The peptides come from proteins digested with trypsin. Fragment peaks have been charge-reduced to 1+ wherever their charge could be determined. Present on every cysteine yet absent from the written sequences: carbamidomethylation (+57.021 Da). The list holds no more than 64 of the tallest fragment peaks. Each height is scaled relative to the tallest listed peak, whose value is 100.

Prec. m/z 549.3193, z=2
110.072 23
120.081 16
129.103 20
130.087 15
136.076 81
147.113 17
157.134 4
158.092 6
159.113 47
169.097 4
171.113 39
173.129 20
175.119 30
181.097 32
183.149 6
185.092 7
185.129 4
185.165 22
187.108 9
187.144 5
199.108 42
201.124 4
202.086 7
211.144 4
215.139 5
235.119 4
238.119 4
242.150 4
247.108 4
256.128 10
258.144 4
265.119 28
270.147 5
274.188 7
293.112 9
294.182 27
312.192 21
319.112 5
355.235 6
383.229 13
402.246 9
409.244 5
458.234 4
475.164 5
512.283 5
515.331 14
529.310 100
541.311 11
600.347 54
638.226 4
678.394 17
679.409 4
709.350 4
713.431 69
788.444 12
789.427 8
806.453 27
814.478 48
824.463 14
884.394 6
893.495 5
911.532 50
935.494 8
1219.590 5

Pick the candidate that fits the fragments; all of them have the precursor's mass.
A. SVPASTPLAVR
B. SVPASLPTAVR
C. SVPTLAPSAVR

Answer: C

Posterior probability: 0.99
Ions assigned: 157.134 int LA-CO; 158.092 y1-NH3; 159.113 a2; 169.097 b2-H2O; 171.113 int AV; 175.119 y1; 181.097 int PT-H2O; 185.092 int PS; 185.129 int LA; 187.108 b2; 187.144 int TL-CO; 199.108 int PT; 215.139 int TL; 238.119 int APS-H2O; 256.128 int APS; 258.144 int SAV; 274.188 y2; 294.182 int PTL-H2O; 312.192 int PTL; 383.229 int PTLA; 512.283 y5-NH3; 529.310 y5; 600.347 y6; 713.431 y7; 814.478 y8; 911.532 y9